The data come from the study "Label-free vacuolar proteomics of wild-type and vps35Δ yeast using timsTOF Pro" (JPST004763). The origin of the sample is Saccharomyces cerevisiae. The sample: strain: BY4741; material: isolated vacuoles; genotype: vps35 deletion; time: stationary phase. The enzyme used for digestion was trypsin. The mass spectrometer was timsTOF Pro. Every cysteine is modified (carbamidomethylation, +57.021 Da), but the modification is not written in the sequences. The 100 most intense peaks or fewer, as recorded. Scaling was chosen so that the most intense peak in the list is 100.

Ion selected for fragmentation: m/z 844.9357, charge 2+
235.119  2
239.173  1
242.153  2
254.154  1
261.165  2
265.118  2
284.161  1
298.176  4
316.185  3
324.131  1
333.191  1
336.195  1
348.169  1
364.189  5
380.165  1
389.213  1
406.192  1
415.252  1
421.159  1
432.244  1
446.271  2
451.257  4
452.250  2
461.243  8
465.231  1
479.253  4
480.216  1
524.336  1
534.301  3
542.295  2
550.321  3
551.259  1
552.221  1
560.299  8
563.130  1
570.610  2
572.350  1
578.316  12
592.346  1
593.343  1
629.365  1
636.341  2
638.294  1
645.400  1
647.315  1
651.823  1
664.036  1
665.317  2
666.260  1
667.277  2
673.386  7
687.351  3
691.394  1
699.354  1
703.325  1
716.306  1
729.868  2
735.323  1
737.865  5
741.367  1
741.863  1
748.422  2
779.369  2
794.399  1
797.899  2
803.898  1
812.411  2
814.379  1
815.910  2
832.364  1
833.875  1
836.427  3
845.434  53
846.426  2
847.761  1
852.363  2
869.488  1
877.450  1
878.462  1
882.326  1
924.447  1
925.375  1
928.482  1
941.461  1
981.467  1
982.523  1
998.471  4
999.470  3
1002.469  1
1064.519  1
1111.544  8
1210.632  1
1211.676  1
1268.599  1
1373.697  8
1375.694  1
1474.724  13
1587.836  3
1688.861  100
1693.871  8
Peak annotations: y(2) 333.19, y(3) 446.27, y(6) 812.41, y(7) 941.46, y(8) 998.47, y(9) 1111.54, y(10) 1210.63, y(11) 1373.70, y(11)^2+ 687.35, y(12) 1474.72, y(12)^2+ 737.87, y(13) 1587.84, y(13)^2+ 794.40, b(3) 316.19, b(4) 479.25, b(5) 578.32, b(6) 691.39, b(7) 748.42, b(8) 877.45, b(3)-H2O 298.18, b(4)-H2O 461.24, b(5)-H2O 560.30, b(6)-H2O 673.39, a(4) 451.26, a(5) 550.32, precursor-NH3^2+ 836.43, precursor 1688.86, NHDL internal 480.22, y(8) isotope 999.47
First choice: TLTYVIGENHDLWK (confidence 0.99)
Modified residues: none | Calculated monoisotopic mass: 1687.8570 Da | Precursor error: -0.1 ppm | Matched intensity: 58% | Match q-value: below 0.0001 | Neutral mass: 1687.857 Da